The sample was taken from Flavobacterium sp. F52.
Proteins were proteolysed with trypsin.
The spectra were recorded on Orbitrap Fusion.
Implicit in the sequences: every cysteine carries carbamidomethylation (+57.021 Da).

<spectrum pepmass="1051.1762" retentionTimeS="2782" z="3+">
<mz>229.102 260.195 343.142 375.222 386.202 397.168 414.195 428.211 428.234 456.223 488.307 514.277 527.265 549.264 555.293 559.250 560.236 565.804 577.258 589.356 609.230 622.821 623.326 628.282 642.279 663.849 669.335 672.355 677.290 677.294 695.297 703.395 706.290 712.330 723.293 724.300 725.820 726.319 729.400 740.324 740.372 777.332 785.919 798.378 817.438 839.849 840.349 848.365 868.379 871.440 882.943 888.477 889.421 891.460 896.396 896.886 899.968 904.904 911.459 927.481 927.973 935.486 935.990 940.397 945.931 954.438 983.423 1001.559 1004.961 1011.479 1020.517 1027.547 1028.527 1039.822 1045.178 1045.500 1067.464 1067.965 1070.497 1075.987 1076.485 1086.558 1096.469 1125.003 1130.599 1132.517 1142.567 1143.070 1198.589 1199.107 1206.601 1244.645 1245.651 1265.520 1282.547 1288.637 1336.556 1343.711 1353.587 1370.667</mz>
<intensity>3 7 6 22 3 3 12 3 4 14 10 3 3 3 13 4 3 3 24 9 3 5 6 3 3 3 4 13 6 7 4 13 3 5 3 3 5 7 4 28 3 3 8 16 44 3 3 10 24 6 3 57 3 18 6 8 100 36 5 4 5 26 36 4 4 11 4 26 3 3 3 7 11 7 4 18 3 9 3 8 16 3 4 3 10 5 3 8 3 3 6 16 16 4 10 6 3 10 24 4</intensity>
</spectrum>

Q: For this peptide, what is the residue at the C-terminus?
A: Lysine, i.e. K.

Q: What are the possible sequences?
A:
1. GNLEYYQNNWAPMNIVNELANNTLDIK: 99%

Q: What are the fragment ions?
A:
y2 +IK: 260.195
y3 +D: 375.222
y4 +L: 488.307
y5 +T: 589.356
y6 +N: 703.395
y7 +N: 817.438
y8 +A: 888.477
y9 +L: 1001.559
y10 +E: 1130.599
y10^2: 565.804
y11 +N: 1244.645
y11^2: 622.821
y12 +V: 1343.711
y12^2: 672.355
y14^2 +NI: 785.919
y16^2 +PM: 899.968
y17^2 +A: 935.486
y18^2 +W: 1028.527
y20^2 +NN: 1142.567
y21^2 +Q: 1206.601
b4: 414.195
b5 +Y: 577.258
b6 +Y: 740.324
b7 +Q: 868.379
b9 +NN: 1096.469
b10 +W: 1282.547
b11 +A: 1353.587
y8-NH3: 871.440
y12-NH3^2: 663.849
y16-NH3^2: 891.460
b4-NH3: 397.168
b5-H2O: 559.250
b5-NH3: 560.236
b6-NH3: 723.293
b10-NH3: 1265.520
b11-NH3: 1336.556
a4: 386.202
a5: 549.264
a6: 712.330
precursor-H2O^3: 1045.178
precursor-NH3^3: 1045.500
PM internal: 229.102
PMN internal: 343.142
NELA internal: 428.211
PMNI internal: 456.223
PMNIV internal: 555.293
PMNIVN internal: 669.335
y11^2 isotope: 623.326
y17^2 isotope: 935.990
y20^2 isotope: 1143.070
y11 isotope: 1245.651

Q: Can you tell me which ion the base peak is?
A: The peak at m/z 899.968 is y16^2: the last 16 residues (PMNIVNELANNTLDIK), charge 2+.

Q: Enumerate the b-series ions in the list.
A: b4, b5, b6, b7, b9, b10 and b11.

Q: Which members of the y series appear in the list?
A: y2, y3, y4, y5, y6, y7, y8, y9, y10, y11, y12, y14, y16, y17, y18, y20 and y21.